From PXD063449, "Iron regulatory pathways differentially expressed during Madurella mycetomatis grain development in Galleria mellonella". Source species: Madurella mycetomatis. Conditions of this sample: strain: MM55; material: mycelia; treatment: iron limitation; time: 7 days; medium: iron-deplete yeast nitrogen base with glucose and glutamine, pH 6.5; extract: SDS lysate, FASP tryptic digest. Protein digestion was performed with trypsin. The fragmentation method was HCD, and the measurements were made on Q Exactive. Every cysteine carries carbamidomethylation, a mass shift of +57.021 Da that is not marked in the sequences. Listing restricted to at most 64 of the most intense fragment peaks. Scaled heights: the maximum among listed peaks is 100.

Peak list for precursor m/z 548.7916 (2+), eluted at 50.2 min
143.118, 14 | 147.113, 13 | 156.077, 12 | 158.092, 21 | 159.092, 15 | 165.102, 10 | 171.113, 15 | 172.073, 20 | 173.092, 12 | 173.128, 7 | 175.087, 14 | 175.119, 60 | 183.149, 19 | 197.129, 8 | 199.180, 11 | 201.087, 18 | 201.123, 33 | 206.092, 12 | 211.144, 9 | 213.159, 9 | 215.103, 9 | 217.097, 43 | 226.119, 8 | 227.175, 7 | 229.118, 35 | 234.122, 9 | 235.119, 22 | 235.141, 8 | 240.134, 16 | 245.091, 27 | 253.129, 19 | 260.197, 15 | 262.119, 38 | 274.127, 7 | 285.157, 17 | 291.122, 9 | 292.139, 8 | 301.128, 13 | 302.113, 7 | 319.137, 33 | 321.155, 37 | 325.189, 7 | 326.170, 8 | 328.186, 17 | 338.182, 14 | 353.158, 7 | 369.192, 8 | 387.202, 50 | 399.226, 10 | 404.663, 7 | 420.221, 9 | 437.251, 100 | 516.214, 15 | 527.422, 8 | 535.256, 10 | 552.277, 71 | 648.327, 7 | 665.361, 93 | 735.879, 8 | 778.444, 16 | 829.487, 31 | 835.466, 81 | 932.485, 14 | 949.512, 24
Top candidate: FNGLIDVYR
Confidence in the match: 99%
Other possibilities: none found
Modified residues: none; Elemental formula: C51H77N13O14; Theoretical neutral mass: 1095.5713 Da; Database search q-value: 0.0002; Source protein: ADP/ATP translocase (MMYC01_202288, A0A175W8L2); Location: 164-172; Observed mass: 1095.569 Da; Peptide ends: one end was not made by the enzyme
Explained peaks: [(437.251, "y3"), (665.361, "y5"), (835.466, "y7"), (552.277, "y4"), (175.119, "y1"), (262.119, "b2"), (321.155, "y2-NH3"), (229.118, "ID internal"), (201.123, "ID-CO internal"), (319.137, "b3"), (245.091, "b2-NH3"), (949.512, "y8"), (158.092, "y1-NH3"), (172.073, "NG internal"), (285.157, "NGL internal"), (328.186, "IDV internal"), (778.444, "y6"), (171.113, "GL internal"), (338.182, "y2"), (932.485, "y8-NH3"), (143.118, "GL-CO internal"), (301.128, "b3-H2O"), (199.180, "LI-CO internal"), (535.256, "y4-NH3"), (399.226, "GLID internal"), (420.221, "y3-NH3"), (234.122, "a2"), (215.103, "DV internal"), (227.175, "LI internal"), (302.113, "b3-NH3")]